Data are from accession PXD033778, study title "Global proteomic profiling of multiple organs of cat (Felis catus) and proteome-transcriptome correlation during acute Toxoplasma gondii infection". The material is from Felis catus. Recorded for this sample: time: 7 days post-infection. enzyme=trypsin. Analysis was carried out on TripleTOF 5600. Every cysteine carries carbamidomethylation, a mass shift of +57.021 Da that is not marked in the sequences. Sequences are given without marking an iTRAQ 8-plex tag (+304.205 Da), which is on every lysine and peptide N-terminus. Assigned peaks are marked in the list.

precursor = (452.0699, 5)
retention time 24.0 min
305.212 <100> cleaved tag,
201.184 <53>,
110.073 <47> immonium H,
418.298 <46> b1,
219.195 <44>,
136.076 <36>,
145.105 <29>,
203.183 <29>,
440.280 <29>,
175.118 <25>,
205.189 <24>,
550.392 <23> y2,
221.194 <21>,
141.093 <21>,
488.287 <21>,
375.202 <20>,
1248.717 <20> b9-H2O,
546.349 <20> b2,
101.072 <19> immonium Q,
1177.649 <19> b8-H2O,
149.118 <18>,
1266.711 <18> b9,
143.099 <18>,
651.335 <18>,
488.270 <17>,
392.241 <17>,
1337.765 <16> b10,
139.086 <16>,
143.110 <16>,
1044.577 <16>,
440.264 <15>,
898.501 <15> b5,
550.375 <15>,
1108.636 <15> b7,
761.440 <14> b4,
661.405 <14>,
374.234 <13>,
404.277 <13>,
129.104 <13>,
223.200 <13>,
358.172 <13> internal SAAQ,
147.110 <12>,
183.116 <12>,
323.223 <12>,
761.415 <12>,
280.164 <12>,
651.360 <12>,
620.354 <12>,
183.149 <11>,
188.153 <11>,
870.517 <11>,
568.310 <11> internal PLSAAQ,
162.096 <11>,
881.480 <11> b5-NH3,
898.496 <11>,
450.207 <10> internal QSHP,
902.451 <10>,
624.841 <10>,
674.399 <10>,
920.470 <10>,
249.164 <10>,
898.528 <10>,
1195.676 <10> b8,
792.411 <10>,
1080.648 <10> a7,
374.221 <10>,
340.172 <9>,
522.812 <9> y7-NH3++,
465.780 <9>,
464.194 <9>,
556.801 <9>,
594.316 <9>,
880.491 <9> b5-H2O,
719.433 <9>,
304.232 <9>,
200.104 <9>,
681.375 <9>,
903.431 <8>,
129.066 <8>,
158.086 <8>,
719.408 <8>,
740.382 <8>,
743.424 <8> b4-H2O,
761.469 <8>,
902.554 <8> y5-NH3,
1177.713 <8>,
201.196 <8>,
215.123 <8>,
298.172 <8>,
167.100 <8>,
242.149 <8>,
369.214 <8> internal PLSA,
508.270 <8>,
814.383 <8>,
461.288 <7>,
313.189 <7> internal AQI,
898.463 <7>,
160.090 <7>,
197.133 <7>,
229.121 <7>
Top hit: LQQSHPLSAAQIQVK
Posterior probability: 99%
Next best: none close
PTMs: only the fixed ones; Calculated mass: 2255.3211 Da; Mass error: -3.5 ppm; Bonds covered: 9 of 14; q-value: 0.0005; Neutral mass: 2255.313 Da; Order not fixed by the main ion series: Q3-S4, P6-L7, Q11-Q13, V14-K15